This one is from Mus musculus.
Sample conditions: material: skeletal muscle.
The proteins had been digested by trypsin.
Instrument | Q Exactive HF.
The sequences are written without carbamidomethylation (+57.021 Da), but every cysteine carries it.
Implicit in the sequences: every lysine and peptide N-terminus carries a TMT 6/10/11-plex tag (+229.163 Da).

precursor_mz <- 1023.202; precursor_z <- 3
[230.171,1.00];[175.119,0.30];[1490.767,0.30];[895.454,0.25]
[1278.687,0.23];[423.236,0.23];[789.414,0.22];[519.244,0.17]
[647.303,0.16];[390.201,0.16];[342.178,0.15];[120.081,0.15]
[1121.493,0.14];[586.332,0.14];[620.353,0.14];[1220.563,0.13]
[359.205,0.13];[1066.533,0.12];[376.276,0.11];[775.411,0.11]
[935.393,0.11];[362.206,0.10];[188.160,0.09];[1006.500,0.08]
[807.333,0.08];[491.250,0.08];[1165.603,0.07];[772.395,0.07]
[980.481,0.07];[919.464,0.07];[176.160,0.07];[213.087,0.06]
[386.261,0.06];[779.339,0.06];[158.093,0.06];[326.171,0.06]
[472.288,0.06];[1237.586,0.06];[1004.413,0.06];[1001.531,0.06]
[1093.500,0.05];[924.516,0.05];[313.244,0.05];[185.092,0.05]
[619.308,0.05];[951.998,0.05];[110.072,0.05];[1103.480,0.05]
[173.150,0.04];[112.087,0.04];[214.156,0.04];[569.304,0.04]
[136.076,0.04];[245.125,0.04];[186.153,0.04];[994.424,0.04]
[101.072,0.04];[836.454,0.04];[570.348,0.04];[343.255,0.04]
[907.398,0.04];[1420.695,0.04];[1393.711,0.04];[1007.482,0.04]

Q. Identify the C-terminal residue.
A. Residue: arginine (R).

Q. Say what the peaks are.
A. 101.072 is immonium Q, 112.087 is immonium R-17, 120.081 is immonium F, 158.093 is y1-17, 175.119 is y1, 185.092 is PS internal, 213.087 is PD internal, 230.171 is tag ion, 245.125 is y2-17, 326.171 is PDI internal, 342.178 is y3-17, 359.205 is y3, 362.206 is a1, 390.201 is b1, 472.288 is y4, 491.250 is a2, 519.244 is b2, 569.304 is y5-17, 570.348 is KPD internal, 586.332 is y5, 619.308 is a3, 647.303 is b3, 772.395 is y7, 779.339 is a4, 789.414 is b9(2+), 807.333 is b4, 895.454 is b11(2+), 907.398 is a5, 919.464 is y8, 924.516 is y14(2+), 935.393 is b5, 951.998 is b12(2+), 1001.531 is b13(2+), 1004.413 is b6-18, 1066.533 is y9, 1093.500 is a7, 1103.480 is b7-18, 1121.493 is b7, 1165.603 is y10, 1220.563 is b8, 1278.687 is y11, 1393.711 is y12, 1490.767 is y13

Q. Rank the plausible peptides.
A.
#1 CEQCQSVVKPDIVFFGENLPSR | confident

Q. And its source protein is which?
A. NAD-dependent protein deacetylase sirtuin-2 (Sirt2, Q8VDQ8), residues 221 to 242.

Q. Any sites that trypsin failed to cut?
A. There are none.

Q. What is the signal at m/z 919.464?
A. m/z 919.464 is identified as y8, representing the last 8 residues (FGENLPSR), charge 1+.